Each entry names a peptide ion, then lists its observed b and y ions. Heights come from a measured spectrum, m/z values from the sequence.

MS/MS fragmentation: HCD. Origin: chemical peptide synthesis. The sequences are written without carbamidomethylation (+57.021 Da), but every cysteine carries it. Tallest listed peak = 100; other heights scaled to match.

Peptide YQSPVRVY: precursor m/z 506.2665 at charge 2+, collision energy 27
• 182.081 → 3 y1+
• 292.129 → 37 b2+
• 317.190 → 4 y5++
• 360.706 → 2 y6++
• 366.195 → 1 b6++
• 379.161 → 9 b3+
• 415.730 → 8 b7++
• 424.735 → 2 y7++
• 437.251 → 3 y3+
• 536.319 → 2 y4+
• 633.372 → 36 y5+
• 720.404 → 100 y6+
• 731.383 → 1 b6+
• 830.452 → 2 b7+
• 848.462 → 4 y7+

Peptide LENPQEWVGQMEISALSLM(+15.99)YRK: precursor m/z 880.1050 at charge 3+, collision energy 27
• 243.134 → 75 b2+
• 357.177 → 50 b3+
• 466.277 → 12 y3+
• 542.795 → 9 y9++
• 582.288 → 11 b5+
• 599.337 → 9 y10++
• 613.313 → 14 y4+
• 711.331 → 11 b6+
• 726.397 → 9 y5+
• 729.378 → 12 y12++
• 793.407 → 22 y13++
• 813.429 → 42 y6+
• 821.918 → 69 y14++
• 871.452 → 73 y15++
• 897.410 → 14 b7+
• 926.513 → 45 y7+
• 964.492 → 75 y16++
• 996.479 → 14 b8+
• 1029.013 → 48 y17++
• 1053.500 → 12 b9+
• 1084.582 → 58 y9+
• 1093.043 → 20 y18++
• 1141.569 → 100 y19++
• 1181.559 → 12 b10+
• 1198.590 → 25 y20++
• 1326.709 → 12 y11+
• 1642.829 → 14 y14+

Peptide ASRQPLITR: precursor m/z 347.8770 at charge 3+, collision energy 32
• 158.092 → 23 b3++
• 175.119 → 84 y1+
• 222.122 → 6 b4++
• 270.648 → 13 b5++
• 276.167 → 37 y2+
• 300.197 → 4 y5++
• 315.178 → 49 b3+
• 389.251 → 100 y3+
• 442.277 → 7 y7++
• 443.236 → 82 b4+
• 485.793 → 19 y8++
• 502.335 → 19 y4+
• 599.388 → 12 y5+
• 653.373 → 5 b6+

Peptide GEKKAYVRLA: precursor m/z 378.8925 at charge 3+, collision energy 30
• 187.071 → 16 b2+
• 203.139 → 6 y2+
• 229.658 → 2 y4++
• 257.653 → 10 b5++
• 311.190 → 10 y5++
• 315.166 → 3 b3+
• 339.184 → 4 b6++
• 359.240 → 51 y3+
• 410.756 → 12 y7++
• 443.261 → 5 b4+
• 458.309 → 100 y4+
• 466.769 → 8 b8++
• 474.803 → 37 y8++
• 514.298 → 11 b5+
• 539.324 → 3 y9++
• 621.372 → 66 y5+
• 677.362 → 4 b6+
• 692.409 → 60 y6+
• 820.504 → 25 y7+

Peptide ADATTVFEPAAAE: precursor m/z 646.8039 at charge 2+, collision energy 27
• 148.060 → 94 y1+
• 187.071 → 10 b2+
• 219.098 → 53 y2+
• 258.108 → 8 b3+
• 290.135 → 11 y3+
• 359.156 → 7 b4+
• 458.225 → 100 y5+
• 460.204 → 2 b5+
• 559.272 → 8 b6+
• 587.267 → 26 y6+
• 706.341 → 5 b7+
• 734.336 → 8 y7+
• 835.383 → 12 b8+
• 932.436 → 2 b9+
• 1003.473 → 7 b10+
• 1074.510 → 7 b11+

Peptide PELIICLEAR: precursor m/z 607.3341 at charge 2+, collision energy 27
• 175.119 → 4 y1+
• 227.103 → 75 b2+
• 246.156 → 12 y2+
• 340.187 → 75 b3+
• 375.199 → 6 y3+
• 381.202 → 2 y6++
• 453.271 → 33 b4+
• 488.283 → 7 y4+
• 494.286 → 3 y8++
• 566.355 → 9 b5+
• 648.313 → 54 y5+
• 726.385 → 3 b6+
• 761.397 → 100 y6+
• 874.482 → 60 y7+
• 968.512 → 3 b8+
• 987.566 → 81 y8+
• 1116.608 → 24 y9+

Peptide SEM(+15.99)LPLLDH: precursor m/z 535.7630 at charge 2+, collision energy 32
• 156.077 → 25 y1+
• 217.082 → 24 b2+
• 271.104 → 31 y2+
• 297.666 → 6 y5++
• 364.117 → 43 b3+
• 384.188 → 17 y3+
• 427.726 → 4 y7++
• 477.201 → 2 b4+
• 497.272 → 7 y4+
• 594.325 → 100 y5+
• 707.409 → 21 y6+
• 854.444 → 17 y7+

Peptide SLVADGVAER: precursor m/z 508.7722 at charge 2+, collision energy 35
• 175.119 → 14 y1+
• 201.123 → 77 b2+
• 300.192 → 14 b3+
• 304.162 → 2 y2+
• 371.229 → 1 b4+
• 375.199 → 10 y3+
• 474.267 → 3 y4+
• 531.289 → 69 y5+
• 646.315 → 49 y6+
• 717.353 → 100 y7+
• 816.421 → 68 y8+

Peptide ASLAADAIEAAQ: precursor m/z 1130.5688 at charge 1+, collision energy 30
• 147.076 → 32 y1+
• 272.160 → 43 b3+
• 343.198 → 64 b4+
• 414.235 → 35 b5+
• 529.262 → 86 b6+
• 600.299 → 100 b7+
• 713.383 → 38 b8+
• 842.425 → 27 b9+
• 913.463 → 22 b10+

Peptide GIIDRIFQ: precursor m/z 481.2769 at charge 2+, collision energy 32
• 147.076 → 19 y1+
• 171.113 → 11 b2+
• 294.145 → 11 y2+
• 555.325 → 11 b5+
• 563.330 → 8 y4+
• 668.409 → 8 b6+
• 678.357 → 47 y5+
• 791.441 → 100 y6+
• 815.477 → 11 b7+

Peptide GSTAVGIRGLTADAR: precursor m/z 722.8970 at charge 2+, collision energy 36
• 175.119 → 12 y1+
• 246.156 → 100 y2+
• 317.146 → 6 b4+
• 361.183 → 1 y3+
• 533.268 → 1 y5+
• 703.373 → 6 y7+
• 742.421 → 3 b8+
• 799.442 → 1 b9+
• 912.526 → 1 b10+
• 1013.574 → 5 b11+
• 1084.611 → 2 b12+
• 1128.648 → 3 y11+
• 1199.638 → 56 b13+
• 1270.675 → 2 b14+

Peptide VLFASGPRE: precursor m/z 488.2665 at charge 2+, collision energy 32
• 213.160 → 33 b2+
• 360.228 → 5 b3+
• 401.214 → 4 y3+
• 458.236 → 14 y4+
• 545.268 → 47 y5+
• 616.305 → 50 y6+
• 763.373 → 100 y7+
• 876.457 → 10 y8+

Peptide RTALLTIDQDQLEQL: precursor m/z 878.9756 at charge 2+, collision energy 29
• 132.102 → 9 y1+
• 258.156 → 4 b2+
• 260.160 → 58 y2+
• 329.193 → 11 b3+
• 385.250 → 4 b7++
• 389.203 → 14 y3+
• 442.277 → 34 b4+
• 442.764 → 6 b8++
• 502.287 → 5 y4+
• 506.793 → 4 b9++
• 555.361 → 84 b5+
• 564.306 → 16 b10++
• 628.336 → 29 b11++
• 630.346 → 5 y5+
• 656.409 → 46 b6+
• 684.878 → 39 b12++
• 749.399 → 6 b13++
• 769.493 → 100 b7+
• 813.428 → 4 b14++
• 884.520 → 55 b8+
• 988.458 → 1 y8+
• 1012.579 → 31 b9+
• 1101.542 → 1 y9+
• 1127.605 → 52 b10+
• 1255.664 → 74 b11+
• 1368.748 → 64 b12+
• 1497.791 → 98 b13+